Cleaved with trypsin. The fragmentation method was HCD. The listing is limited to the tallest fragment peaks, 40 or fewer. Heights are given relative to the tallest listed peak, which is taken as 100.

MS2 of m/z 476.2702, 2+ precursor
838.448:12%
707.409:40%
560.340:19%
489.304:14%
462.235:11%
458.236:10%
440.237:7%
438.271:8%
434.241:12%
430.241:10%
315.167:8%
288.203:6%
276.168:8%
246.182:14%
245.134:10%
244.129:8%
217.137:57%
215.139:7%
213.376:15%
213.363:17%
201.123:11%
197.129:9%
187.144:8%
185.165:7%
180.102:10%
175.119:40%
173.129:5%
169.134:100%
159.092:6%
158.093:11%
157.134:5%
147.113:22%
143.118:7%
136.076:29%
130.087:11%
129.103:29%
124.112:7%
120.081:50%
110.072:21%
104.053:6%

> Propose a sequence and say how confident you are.
LMFASGVVK (confident, 99%)

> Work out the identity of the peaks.
y_1 (147.113) | y_2 (246.182) | y_5 (489.304) | y_6 (560.340) | y_7 (707.409) | y_8 (838.448) | b_2 (245.134) | y_1-H2O (129.103) | y_1-NH3 (130.087) | a_2 (217.137) | internal-SGV (244.129) | internal-ASGV (315.167) | imm M (104.053) | imm F (120.081)

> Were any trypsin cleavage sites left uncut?
The peptide contains none.

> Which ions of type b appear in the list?
b2.